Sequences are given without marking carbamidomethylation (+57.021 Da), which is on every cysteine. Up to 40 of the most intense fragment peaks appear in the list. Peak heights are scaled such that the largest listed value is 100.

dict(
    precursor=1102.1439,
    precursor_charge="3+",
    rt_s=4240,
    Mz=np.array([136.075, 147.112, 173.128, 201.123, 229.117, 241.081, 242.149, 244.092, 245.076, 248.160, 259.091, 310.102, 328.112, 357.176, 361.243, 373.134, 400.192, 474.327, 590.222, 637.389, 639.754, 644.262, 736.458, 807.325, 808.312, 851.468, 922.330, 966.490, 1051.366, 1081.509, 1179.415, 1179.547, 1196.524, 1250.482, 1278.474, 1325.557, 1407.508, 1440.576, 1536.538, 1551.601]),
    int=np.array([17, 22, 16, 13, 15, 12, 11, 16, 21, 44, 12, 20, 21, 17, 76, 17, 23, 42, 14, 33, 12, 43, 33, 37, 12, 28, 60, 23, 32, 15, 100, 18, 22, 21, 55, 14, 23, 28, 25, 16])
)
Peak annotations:
- Y immonium, 136.075
- y1, 147.112
- y2, 248.160
- int EQV, 357.176
- y3, 361.243
- int QDE, 373.134
- b3, 400.192
- y4, 474.327
- y5, 637.389
- b5, 644.262
- y6, 736.458
- b6, 807.325
- y10-NH3, 1179.547
Match: RQDEDYDEQVEESLQDEDDN[+0.9840]DVYILTK (confidence 50%) / RQDEDYDEQVEESLQ[+0.9840]DEDDNDVYILTK (confidence 35%)
From protein: Importin-5 (IPO5, O00410) | Protein positions: 815-841 | Precursor neutral mass: 3303.410 Da

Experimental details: The biological material was derived from Homo sapiens. Conditions of this sample: clinical group: histologically normal; time: adult; material: ovary; extract: basic reversed-phase peptide fractionation; method: basic reversed-phase fractionation, LTQ Orbitrap Elite; fraction: 15. Protease for the digest: trypsin. Precursors were fragmented using HCD.